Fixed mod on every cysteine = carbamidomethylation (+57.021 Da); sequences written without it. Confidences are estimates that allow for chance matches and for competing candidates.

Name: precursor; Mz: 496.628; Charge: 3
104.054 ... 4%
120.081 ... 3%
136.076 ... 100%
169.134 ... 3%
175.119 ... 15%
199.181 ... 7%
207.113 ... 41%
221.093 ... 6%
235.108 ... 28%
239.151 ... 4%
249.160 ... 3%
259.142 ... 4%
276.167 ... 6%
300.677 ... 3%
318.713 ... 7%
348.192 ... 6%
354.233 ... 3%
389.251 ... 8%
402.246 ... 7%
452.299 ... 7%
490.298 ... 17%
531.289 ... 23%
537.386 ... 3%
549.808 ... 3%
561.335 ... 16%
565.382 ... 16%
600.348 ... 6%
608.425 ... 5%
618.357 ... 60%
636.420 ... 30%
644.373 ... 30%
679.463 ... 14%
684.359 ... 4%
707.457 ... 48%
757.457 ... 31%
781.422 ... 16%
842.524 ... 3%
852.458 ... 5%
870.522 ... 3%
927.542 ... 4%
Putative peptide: VRPVLAAYGATITR
Confidence: 0.99
Matched intensity: 80%
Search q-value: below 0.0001
Protein match: 3-hydroxyisobutyrate dehydrogenase (mmsB, Q0RCX7)
Protein's organism: Frankia alni
Observed mass: 1486.862 Da
Assigned peaks: 175.119 y1 +R, 276.167 y2 +T, 389.251 y3 +I, 490.298 y4 +T, 561.335 y5 +A, 618.357 y6 +G, 781.422 y7 +Y, 852.458 y8 +A, 452.299 b4, 565.382 b5 +L, 636.420 b6 +A, 318.713 b6++, 707.457 b7 +A, 354.233 b7++, 870.522 b8 +Y, 927.542 b9 +G, 259.142 y2-NH3, 600.348 y6-H2O, 300.677 y6-H2O++, 239.151 b2-NH3, 120.081 b2-NH3++, 537.386 a5, 608.425 a6, 679.463 a7, 842.524 a8, 207.113 internal AY-CO, 221.093 internal YG, 235.108 internal AY, 136.076 Y immonium

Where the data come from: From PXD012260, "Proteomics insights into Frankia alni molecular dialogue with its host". Origin (species): Frankia alni ACN14a. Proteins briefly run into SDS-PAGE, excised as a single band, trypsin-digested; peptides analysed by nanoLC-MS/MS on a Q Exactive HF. Digest: trypsin.